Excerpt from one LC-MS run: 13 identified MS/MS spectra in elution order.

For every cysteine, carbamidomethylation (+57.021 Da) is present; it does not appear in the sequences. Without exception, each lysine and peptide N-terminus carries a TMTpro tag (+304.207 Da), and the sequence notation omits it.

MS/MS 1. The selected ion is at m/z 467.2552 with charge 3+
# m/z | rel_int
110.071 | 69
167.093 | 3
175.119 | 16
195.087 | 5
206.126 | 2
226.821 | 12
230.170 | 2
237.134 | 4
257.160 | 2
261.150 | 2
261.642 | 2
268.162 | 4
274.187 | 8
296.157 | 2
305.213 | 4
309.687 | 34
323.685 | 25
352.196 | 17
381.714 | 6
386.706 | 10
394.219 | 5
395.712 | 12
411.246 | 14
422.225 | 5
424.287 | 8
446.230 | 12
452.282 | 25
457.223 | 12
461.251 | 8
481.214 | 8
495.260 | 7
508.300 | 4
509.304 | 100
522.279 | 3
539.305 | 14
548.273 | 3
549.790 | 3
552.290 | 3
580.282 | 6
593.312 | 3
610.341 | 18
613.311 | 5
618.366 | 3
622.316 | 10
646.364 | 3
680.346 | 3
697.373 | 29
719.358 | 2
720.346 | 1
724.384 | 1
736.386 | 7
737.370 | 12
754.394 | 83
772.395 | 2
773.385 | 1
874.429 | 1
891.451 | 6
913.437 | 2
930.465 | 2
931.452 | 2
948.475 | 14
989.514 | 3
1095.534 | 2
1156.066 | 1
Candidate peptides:
- FGHGSAQHVR	0.99
Peak annotations: 110.071 immonium H, 167.093 internal-GH-28, 175.119 y1, 195.087 internal-GH, 206.126 y3(2+), 237.134 internal-HV, 257.160 y2-17, 261.642 y4-17(2+), 274.187 y2, 305.213 intact tag, 323.685 b3(2+), 352.196 b4(2+), 386.706 b5-18(2+), 394.219 y3-17, 395.712 b5(2+), 411.246 y3, 422.225 b6-18(2+), 424.287 a1, 446.230 y8(2+), 452.282 b1, 461.251 precursor-18(3+), 495.260 b7(2+), 509.304 b2, 522.279 y4-17, 539.305 y4, 593.312 y5-17, 610.341 y5, 618.366 a3, 646.364 b3, 680.346 y6-17, 697.373 y6, 736.386 y7-18, 737.370 y7-17, 754.394 y7, 874.429 y8-17, 891.451 y8, 930.465 y9-18, 931.452 y9-17, 948.475 y9, 989.514 b7

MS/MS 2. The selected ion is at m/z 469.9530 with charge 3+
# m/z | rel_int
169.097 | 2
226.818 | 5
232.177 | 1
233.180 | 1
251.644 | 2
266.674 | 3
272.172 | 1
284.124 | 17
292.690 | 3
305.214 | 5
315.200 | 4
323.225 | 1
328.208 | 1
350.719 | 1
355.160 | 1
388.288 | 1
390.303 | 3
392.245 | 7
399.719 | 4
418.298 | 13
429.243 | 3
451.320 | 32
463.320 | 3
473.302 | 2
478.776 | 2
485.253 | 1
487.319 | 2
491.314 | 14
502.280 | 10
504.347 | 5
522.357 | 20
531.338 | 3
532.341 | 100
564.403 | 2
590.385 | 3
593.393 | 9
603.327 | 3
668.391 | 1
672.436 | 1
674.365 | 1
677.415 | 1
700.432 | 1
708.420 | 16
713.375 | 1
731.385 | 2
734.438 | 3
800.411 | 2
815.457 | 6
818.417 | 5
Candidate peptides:
- LNPADAAK	0.99
Peak annotations: 169.097 internal-PA, 284.124 internal-PAD, 305.214 intact tag, 355.160 internal-PADA, 390.303 a1, 418.298 b1, 451.320 y1, 504.347 a2, 522.357 y2, 532.341 b2, 593.393 y3, 672.436 a4, 700.432 b4, 708.420 y4, 815.457 b5
Another precursor seems to contribute: SVVSGATPVMR (3+, m/z 469.94): 491.314 b2, 502.280 y4, 590.385 b3, 603.327 y5, 674.365 y6, 677.415 b4, 731.385 y7, 734.438 b5, 818.417 y8

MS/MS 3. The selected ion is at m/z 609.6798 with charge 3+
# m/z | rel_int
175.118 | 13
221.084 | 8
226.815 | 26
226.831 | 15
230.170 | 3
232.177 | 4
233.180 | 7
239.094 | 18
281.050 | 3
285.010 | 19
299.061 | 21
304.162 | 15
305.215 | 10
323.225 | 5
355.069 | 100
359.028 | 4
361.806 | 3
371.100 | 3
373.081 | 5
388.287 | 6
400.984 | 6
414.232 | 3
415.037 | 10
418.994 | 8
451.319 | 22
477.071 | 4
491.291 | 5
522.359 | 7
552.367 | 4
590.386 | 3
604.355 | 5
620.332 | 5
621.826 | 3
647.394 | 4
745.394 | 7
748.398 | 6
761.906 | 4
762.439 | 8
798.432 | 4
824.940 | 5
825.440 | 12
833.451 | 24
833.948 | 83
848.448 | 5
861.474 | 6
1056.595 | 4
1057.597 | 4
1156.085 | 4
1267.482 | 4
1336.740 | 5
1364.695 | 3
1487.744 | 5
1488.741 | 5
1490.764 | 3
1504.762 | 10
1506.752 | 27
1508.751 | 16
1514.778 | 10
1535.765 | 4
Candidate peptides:
- WEQIKTEER	0.90
Peak annotations: 175.118 y1, 304.162 y2, 305.215 intact tag, 491.291 b1, 604.355 y7(2+), 620.332 b2, 647.394 b5(2+), 748.398 b3, 762.439 b7(2+), 861.474 b4, 1336.740 y8

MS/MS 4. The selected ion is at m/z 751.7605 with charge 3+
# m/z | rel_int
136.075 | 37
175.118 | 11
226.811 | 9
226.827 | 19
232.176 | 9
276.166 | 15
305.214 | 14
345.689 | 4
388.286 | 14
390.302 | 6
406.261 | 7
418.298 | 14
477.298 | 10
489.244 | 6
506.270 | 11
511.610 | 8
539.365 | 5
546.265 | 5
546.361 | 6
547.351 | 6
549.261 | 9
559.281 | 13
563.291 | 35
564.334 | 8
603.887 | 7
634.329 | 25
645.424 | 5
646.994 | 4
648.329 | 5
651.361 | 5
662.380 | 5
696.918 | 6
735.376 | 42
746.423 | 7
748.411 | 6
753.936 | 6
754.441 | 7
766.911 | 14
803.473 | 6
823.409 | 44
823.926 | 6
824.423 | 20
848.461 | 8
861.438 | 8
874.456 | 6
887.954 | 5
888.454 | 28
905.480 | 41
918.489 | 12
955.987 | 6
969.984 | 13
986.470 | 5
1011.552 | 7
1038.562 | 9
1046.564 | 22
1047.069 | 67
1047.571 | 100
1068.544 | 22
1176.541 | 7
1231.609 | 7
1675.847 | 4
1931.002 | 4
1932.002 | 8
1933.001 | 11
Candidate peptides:
- IGAVKEGENVVGSETR	0.90
Peak annotations: 175.118 y1, 276.166 y2, 305.214 intact tag, 390.302 a1, 418.298 b1, 539.365 b5(2+), 546.361 b3, 549.261 y5, 603.887 b6(2+), 645.424 b4, 648.329 y6, 696.918 b8(2+), 753.936 b9(2+), 754.441 b9(2+)+i, 803.473 b10(2+), 861.438 y8, 918.489 y15(2+), 1176.541 y11

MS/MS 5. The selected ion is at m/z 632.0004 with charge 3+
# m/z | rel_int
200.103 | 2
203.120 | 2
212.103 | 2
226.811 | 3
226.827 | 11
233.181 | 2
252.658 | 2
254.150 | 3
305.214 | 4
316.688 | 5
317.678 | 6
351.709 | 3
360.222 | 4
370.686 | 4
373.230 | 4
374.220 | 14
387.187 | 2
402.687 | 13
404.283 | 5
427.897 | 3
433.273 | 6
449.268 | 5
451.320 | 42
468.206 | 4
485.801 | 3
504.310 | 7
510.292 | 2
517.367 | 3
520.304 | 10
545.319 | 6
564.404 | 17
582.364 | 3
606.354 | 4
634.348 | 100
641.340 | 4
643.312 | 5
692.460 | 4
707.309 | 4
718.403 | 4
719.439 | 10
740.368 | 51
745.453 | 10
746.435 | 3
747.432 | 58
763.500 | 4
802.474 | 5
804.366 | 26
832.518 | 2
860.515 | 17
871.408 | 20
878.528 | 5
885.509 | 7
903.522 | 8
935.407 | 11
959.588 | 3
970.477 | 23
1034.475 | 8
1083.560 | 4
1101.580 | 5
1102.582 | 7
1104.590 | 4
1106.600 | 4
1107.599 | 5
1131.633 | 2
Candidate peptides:
- GSANILVMPNM[Oxidation]EAAR	0.99
Peak annotations: 212.103 internal-PN, 305.214 intact tag, 370.686 y7-64(2+), 402.687 y7(2+), 449.268 b2, 468.206 y8(2+), 520.304 b3, 606.354 a4, 634.348 b4, 643.312 y6-64, 707.309 y6, 719.439 a5, 740.368 y7-64, 747.432 b5, 804.366 y7, 832.518 a6, 860.515 b6, 871.408 y8-64, 935.407 y8, 959.588 b7, 970.477 y9-64, 1034.475 y9, 1083.560 y10-64
Another precursor seems to contribute: QAQIGTIDAQIK (3+, m/z 632.05): 451.320 y1, 504.310 b2, 564.404 y2, 692.460 y3, 745.453 b4, 763.500 y4, 802.474 b5, 878.528 y5, 903.522 b6, 1131.633 b8

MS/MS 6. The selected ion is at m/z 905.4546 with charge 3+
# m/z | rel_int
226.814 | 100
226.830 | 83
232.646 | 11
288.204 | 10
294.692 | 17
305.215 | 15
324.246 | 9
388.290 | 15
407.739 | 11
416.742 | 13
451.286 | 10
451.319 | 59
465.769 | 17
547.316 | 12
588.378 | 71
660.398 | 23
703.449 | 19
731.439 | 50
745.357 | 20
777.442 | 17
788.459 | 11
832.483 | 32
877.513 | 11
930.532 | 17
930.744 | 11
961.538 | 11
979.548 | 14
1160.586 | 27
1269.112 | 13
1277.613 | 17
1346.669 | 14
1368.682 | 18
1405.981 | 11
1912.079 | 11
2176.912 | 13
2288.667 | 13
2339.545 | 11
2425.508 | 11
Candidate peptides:
- QNLATFCQTWDDENVHK	0.99
Peak annotations: 294.692 y2(2+), 305.215 intact tag, 451.319 y1, 465.769 y5(2+), 547.316 b2, 588.378 y2, 660.398 b3, 731.439 b4, 832.483 b5, 930.532 y5, 961.538 b6-18, 979.548 b6, 1160.586 y7, 1346.669 y8, 1368.682 b9

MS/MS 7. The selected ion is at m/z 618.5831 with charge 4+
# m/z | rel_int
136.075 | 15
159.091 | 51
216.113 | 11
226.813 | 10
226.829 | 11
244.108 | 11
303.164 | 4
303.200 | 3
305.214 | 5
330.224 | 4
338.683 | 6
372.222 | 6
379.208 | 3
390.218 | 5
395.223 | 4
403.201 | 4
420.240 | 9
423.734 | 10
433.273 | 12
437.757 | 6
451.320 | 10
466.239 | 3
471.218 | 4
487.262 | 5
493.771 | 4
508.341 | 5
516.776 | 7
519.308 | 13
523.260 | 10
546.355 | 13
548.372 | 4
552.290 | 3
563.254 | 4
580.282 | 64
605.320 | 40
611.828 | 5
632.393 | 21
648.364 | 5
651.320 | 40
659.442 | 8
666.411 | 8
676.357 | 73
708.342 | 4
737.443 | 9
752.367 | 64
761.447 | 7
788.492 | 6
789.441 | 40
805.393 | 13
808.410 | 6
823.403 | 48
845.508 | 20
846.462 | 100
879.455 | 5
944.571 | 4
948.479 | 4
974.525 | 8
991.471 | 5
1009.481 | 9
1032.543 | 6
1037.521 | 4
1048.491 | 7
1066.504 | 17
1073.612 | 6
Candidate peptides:
- DVLM[Oxidation]EEIVANYHANTK	0.90
Peak annotations: 136.075 immonium Y, 305.214 intact tag, 420.240 b1, 437.757 y5(2+), 451.320 y1, 519.308 b2, 611.828 y8(2+), 632.393 b3, 666.411 y3, 737.443 y4, 1037.521 b6

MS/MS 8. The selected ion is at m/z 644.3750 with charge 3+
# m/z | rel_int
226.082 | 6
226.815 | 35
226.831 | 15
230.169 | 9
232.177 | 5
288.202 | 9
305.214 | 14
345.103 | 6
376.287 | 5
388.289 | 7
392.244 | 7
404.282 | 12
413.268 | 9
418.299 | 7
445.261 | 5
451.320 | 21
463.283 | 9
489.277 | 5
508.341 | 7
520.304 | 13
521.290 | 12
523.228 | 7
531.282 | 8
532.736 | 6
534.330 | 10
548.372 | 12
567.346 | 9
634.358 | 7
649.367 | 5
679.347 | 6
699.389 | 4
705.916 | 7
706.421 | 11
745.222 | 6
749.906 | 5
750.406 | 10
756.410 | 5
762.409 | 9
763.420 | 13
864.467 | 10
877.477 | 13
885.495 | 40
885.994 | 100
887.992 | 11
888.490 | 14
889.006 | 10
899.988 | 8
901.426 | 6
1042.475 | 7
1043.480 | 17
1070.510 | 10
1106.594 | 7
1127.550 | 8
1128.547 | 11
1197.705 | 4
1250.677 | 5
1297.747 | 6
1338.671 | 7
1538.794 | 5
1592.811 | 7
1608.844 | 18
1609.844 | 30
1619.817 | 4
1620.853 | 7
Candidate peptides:
- TDITELEAFRK	0.90
Peak annotations: 305.214 intact tag, 413.268 y4(2+), 451.320 y1, 521.290 b2, 534.330 y6(2+), 649.367 y8(2+), 705.916 y9(2+), 706.421 y9(2+)+i, 763.420 y10(2+), 864.467 b5, 1106.594 b7, 1297.747 y8

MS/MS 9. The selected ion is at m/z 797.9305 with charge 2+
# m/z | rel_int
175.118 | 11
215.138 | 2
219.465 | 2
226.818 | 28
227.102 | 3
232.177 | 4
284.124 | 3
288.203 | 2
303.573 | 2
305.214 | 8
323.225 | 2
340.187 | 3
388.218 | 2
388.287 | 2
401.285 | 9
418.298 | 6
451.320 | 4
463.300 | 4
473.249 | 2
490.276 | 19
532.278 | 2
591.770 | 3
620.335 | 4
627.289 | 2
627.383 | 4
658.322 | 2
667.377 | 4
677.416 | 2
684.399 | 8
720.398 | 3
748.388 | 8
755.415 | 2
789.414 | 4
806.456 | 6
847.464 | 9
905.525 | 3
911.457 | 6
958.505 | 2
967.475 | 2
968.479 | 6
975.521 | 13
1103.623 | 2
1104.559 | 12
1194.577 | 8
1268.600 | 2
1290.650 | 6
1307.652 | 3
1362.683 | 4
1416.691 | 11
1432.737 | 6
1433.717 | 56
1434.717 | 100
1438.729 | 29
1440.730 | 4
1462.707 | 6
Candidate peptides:
- WEQYGPELLR	0.99
Peak annotations: 175.118 y1, 284.124 internal-GPE, 288.203 y2, 305.214 intact tag, 340.187 internal-PEL, 401.285 y3, 463.300 a1, 620.335 b2, 627.383 y5, 667.377 y6-17, 684.399 y6, 720.398 a3, 748.388 b3, 789.414 precursor-17(2+), 847.464 y7, 911.457 b4, 958.505 y8-17, 968.479 b5, 975.521 y8, 1104.559 y9, 1194.577 b7, 1290.650 b8-17, 1307.652 b8

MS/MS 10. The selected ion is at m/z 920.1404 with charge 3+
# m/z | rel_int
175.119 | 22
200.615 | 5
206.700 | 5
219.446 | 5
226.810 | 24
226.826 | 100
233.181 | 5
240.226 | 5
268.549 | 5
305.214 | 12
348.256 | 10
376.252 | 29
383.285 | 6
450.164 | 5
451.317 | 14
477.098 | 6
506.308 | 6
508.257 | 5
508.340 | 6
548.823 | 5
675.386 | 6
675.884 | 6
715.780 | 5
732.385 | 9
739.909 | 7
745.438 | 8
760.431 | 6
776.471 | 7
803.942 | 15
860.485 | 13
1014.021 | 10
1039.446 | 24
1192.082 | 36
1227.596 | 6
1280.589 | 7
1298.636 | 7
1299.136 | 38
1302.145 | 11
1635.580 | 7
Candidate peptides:
- APGSDKWQQISWEEAFDR	0.90
Peak annotations: 175.119 y1, 305.214 intact tag, 348.256 a1, 376.252 b1, 508.257 y4, 675.884 b7(2+), 732.385 b5, 739.909 b8(2+), 803.942 b9(2+), 860.485 b10(2+), 1014.021 y13(2+), 1039.446 y8, 1192.082 y17(2+), 1280.589 y10

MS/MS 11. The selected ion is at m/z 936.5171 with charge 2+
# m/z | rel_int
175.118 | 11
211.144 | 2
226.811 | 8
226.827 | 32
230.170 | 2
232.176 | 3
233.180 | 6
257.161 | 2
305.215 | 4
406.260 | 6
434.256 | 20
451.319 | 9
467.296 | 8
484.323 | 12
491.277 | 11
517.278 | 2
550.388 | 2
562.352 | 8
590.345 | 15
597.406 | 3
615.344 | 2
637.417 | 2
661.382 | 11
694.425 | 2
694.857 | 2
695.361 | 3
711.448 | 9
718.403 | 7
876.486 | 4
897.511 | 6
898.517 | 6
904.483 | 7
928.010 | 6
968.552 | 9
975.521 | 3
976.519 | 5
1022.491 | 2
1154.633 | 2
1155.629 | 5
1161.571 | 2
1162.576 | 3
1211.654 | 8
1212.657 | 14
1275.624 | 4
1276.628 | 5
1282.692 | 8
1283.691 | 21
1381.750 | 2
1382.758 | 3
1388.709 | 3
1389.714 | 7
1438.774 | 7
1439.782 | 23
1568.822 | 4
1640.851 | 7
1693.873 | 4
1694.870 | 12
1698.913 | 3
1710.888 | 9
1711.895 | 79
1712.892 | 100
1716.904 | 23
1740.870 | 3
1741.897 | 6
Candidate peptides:
- EGVAGWAGENLPLVR	0.99
Peak annotations: 175.118 y1, 257.161 y2-17, 305.215 intact tag, 406.260 a1, 434.256 b1, 467.296 y4-17, 484.323 y4, 491.277 b2, 562.352 a3, 590.345 b3, 597.406 y5, 661.382 b4, 694.425 y6-17, 711.448 y6, 718.403 b5, 876.486 a6, 897.511 y8, 898.517 y8+i, 904.483 b6, 928.010 precursor-17(2+), 968.552 y9, 975.521 b7, 1154.633 y10, 1211.654 y11, 1275.624 b10, 1276.628 b10+i, 1282.692 y12, 1381.750 y13, 1388.709 b11, 1438.774 y14

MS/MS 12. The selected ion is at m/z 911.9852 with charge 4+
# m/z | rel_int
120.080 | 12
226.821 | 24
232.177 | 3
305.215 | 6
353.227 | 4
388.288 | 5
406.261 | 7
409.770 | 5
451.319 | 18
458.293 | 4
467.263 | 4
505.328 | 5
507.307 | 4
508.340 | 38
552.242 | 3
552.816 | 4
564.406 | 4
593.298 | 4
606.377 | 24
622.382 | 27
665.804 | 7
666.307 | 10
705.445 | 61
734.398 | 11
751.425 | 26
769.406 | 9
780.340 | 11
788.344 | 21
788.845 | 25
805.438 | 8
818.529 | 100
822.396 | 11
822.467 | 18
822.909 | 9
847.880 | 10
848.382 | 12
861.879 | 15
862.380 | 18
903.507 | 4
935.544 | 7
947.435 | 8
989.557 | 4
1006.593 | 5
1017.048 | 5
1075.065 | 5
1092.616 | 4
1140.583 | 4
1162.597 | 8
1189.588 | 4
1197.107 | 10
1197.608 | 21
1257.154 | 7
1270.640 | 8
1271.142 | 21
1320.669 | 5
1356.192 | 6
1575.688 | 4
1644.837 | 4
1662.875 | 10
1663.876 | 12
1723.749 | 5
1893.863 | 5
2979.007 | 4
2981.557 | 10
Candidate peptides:
- TTVVIPPQNDIDLHANDMNFVAIAENGK	0.99
Peak annotations: 120.080 immonium F, 305.215 intact tag, 406.261 b1, 451.319 y1, 507.307 b2, 508.340 y2, 552.242 internal-PPQND, 606.377 b3, 622.382 y3, 705.445 b4, 734.398 y4-17, 751.425 y4, 805.438 y5-17, 818.529 b5, 822.467 y5, 935.544 y6, 989.557 y7-17, 1017.048 b16(2+), 1197.107 b19(2+), 1197.608 b19(2+)+i, 1270.640 b20(2+), 1271.142 b20(2+)+i

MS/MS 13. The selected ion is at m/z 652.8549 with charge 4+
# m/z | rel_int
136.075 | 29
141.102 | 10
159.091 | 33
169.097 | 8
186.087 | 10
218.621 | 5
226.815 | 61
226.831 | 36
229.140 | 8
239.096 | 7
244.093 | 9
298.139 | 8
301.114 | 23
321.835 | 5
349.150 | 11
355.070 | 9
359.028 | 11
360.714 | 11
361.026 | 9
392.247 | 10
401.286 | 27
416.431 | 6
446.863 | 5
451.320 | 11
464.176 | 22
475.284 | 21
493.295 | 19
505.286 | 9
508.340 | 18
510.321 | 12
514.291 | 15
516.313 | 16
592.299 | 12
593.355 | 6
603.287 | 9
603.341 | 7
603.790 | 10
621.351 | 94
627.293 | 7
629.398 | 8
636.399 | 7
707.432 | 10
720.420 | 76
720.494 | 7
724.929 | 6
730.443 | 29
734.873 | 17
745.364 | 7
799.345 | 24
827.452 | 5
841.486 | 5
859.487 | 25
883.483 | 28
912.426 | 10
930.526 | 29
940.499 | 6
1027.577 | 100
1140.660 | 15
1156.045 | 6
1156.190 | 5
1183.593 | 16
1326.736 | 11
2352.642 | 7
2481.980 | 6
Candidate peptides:
- STQVYGQDVWLPAETLDLIR	0.99
Peak annotations: 136.075 immonium Y, 141.102 internal-PA-28, 159.091 immonium W, 169.097 internal-PA, 186.087 internal-GQ, 244.093 internal-QD, 298.139 internal-PAE, 301.114 internal-GQD, 349.150 internal-YGQ, 392.247 b1, 401.286 y3, 464.176 internal-YGQD, 475.284 b2-18, 493.295 b2, 505.286 y9-18(2+), 514.291 y9(2+), 516.313 y4, 593.355 a3, 603.341 b3-18, 621.351 b3, 627.293 internal-PAETLD, 629.398 y5, 720.420 b4, 730.443 y6, 859.487 y7, 883.483 b5, 930.526 y8, 940.499 b6, 1027.577 y9, 1140.660 y10, 1183.593 b8, 1326.736 y11

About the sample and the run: Digestion protease: trypsin. Analysis was carried out on Orbitrap Fusion Lumos.